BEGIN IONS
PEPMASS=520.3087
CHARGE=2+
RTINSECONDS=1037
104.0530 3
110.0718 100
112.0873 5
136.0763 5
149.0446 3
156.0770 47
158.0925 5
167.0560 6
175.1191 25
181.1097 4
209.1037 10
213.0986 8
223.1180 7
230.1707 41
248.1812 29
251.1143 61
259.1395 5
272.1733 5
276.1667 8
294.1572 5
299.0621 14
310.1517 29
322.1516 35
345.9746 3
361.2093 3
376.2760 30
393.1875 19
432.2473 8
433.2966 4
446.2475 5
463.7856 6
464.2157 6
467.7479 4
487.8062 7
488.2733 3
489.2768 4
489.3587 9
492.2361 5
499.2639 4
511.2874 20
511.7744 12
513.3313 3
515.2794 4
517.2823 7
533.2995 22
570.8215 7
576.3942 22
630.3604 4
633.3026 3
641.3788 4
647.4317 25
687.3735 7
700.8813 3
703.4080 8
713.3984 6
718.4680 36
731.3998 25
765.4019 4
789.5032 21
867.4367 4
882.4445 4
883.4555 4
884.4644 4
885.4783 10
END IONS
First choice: (+42.01)-AHAAASIK(+229.16), 99%
Modified residues: acetylation on the N-terminus and a TMT 6/10/11-plex tag on K8; Chemical formula: C43[13C]4H79N12[15N]O13; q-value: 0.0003; From protein: Ankyrin 2 (Ank2, A0A0G2KAS9); Taxon: Rattus norvegicus; Observed mass: 1038.603 Da; Order not shown by the fragments: none
Annotated peaks: 110.0718 imm H | 181.1097 int. HA-CO | 209.1037 int. HA | 223.1180 a(2) | 230.1707 whole tag | 251.1143 b(2) | 294.1572 a(3) | 322.1516 b(3) | 376.2760 y(1) | 393.1875 b(4) | 463.7856 y(7)^2+ | 489.3587 y(2) | 576.3942 y(3) | 647.4317 y(4) | 718.4680 y(5) | 789.5032 y(6)

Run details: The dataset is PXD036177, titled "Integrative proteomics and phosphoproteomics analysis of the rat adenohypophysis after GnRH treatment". Species sampled: Rattus norvegicus. Sample conditions: material: adenohypophysis; multiplexed conditions: negative control and GnRH (gonadorelin) treated. Digestion: trypsin. Instrument: Q Exactive HF; fragmentation: HCD.